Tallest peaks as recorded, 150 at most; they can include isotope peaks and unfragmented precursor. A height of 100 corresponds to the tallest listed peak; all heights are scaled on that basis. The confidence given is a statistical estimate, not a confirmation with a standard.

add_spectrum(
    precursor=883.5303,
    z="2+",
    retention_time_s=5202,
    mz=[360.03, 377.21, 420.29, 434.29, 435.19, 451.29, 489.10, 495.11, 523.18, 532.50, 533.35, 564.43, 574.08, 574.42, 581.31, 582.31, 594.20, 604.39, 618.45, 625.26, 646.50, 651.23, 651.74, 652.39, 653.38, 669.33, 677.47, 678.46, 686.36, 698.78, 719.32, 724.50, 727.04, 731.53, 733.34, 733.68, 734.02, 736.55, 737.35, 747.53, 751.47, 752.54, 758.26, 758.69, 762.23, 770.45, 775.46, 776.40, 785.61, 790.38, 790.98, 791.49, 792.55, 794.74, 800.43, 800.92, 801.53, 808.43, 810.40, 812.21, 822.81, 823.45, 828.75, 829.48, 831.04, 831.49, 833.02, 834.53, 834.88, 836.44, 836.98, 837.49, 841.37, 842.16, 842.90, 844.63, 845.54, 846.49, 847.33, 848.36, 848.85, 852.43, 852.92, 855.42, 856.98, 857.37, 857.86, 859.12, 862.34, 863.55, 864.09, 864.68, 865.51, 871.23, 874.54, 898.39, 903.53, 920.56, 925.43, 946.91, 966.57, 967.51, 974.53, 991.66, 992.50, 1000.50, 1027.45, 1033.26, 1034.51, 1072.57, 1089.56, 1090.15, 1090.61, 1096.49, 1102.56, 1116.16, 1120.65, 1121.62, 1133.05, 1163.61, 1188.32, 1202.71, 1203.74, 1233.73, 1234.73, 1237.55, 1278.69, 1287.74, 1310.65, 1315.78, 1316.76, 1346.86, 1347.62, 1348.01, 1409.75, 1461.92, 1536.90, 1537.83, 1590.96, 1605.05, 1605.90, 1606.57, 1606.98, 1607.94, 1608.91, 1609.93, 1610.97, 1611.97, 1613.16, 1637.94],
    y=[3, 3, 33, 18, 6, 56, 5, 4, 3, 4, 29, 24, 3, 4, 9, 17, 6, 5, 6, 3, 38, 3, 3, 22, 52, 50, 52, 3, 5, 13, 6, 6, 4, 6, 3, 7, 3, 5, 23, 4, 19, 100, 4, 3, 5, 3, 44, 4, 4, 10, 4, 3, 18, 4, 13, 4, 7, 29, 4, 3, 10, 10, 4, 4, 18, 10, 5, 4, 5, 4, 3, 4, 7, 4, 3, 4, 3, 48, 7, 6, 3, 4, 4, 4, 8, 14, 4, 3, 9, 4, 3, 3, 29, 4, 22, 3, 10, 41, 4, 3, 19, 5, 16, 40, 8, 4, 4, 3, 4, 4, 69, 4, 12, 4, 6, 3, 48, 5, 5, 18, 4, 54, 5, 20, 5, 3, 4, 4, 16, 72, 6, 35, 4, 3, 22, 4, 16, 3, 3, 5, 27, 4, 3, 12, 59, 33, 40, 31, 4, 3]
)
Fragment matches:
451.29	y1
564.43	y2
677.47	y3
792.55	y4
920.56	y6
991.66	y7
1120.65	y8
1233.73	y9
1346.86	y10
420.29	b1
533.35	b2
646.50	b3
775.46	b4
846.49	b5
903.53	b6
974.53	b7
1089.56	b8
1202.71	b9
1315.78	b10
434.29	y1-NH3
618.45	a3
747.53	a4
874.54	precursor-H2O^2+
435.19	y1-NH3 isotope
678.46	y3 isotope
776.40	b4 isotope
847.33	b5 isotope
992.50	y7 isotope
1121.62	y8 isotope
1203.74	b9 isotope
1234.73	y9 isotope
1316.76	b10 isotope
Sequence: [+304.2071]-DLIEAGADIIK[+304.2071]
P(correct): 0.99
Chemical formula: C67[13C]14H138N14[15N]4O24 | Calculated monoisotopic mass: 1765.0482 Da | Protein match: GMP reductase (guaB1, A0A291Q3B7) | Protein's organism: Streptomyces formicae | Observed mass: 1765.046 Da | Residues whose order the peaks leave open: none

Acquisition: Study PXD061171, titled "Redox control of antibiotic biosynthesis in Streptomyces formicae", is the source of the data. The analysed material came from Streptomyces formicae. Sample details: material: whole-cell biomass; medium: SFM agar; time: 5 days growth. Proteins were proteolysed with trypsin. Instrument: Orbitrap Eclipse, CID. Fragment m/z values are accurate only to about 0.5.